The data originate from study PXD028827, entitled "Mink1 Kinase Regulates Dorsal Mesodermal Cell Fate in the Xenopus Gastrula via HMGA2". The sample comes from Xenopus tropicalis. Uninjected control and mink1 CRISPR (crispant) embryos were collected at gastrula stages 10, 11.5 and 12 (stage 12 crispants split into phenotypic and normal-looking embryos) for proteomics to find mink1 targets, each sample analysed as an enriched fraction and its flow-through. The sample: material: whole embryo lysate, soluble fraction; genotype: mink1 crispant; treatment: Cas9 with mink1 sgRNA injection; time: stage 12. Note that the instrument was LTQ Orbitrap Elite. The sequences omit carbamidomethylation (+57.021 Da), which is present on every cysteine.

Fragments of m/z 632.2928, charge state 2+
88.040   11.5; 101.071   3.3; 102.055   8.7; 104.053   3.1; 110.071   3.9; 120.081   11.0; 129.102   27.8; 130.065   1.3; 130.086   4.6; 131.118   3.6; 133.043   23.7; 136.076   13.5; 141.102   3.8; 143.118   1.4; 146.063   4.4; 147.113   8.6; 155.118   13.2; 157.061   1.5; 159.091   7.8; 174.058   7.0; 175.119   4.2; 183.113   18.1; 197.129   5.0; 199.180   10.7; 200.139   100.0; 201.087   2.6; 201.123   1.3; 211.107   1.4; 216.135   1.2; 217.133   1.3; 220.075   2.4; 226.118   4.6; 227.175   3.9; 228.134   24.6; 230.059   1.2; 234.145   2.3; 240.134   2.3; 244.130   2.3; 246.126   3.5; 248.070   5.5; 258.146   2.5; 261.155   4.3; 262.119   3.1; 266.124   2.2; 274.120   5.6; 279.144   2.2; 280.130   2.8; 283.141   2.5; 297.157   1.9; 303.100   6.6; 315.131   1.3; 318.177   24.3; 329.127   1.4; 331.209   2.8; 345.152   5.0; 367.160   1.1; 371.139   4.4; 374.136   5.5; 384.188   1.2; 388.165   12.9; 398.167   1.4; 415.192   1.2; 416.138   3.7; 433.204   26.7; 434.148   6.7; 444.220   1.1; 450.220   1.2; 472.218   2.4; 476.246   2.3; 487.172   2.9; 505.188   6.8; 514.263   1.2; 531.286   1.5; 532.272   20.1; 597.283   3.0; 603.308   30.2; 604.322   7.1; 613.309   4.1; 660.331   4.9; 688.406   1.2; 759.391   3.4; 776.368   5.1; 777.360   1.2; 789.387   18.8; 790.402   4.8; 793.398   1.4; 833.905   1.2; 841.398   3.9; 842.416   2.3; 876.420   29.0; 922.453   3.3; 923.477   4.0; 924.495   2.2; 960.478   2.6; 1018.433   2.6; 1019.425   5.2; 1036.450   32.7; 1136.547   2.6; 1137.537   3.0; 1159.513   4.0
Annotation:
- 88.040: imm(D)
- 129.102: y1-H2O
- 130.086: y1-NH3
- 133.043: imm(C(cam))
- 147.113: y1
- 159.091: imm(W)
- 200.139: a2
- 211.107: b2-NH3
- 220.075: internal CS-CO
- 228.134: b2
- 230.059: internal CS-H2O
- 244.130: y2-NH3
- 246.126: internal LC-CO
- 248.070: internal CS
- 261.155: y2
- 274.120: internal LC
- 318.177: y3
- 345.152: internal SWA
- 371.139: b3-NH3
- 388.165: b3
- 415.192: y4-H2O
- 416.138: internal CSW-H2O
- 433.204: y4
- 434.148: internal CSW
- 444.220: internal SWAV
- 472.218: internal WAVD
- 505.188: internal CSWA
- 514.263: y5-H2O
- 532.272: y5
- 603.308: y6
- 789.387: y7
- 790.402: y7+i
- 876.420: y8
- 1018.433: y9-H2O
- 1019.425: y9-NH3
- 1036.450: y9
Best match: NLCSWAVDGNK (prob. 0.99)
Mods: only the fixed ones
Precursor mass error: -0.3 ppm
Share of listed intensity explained: 66%
Measured neutral mass: 1262.571 Da
Stretches of unproven order: N1-L2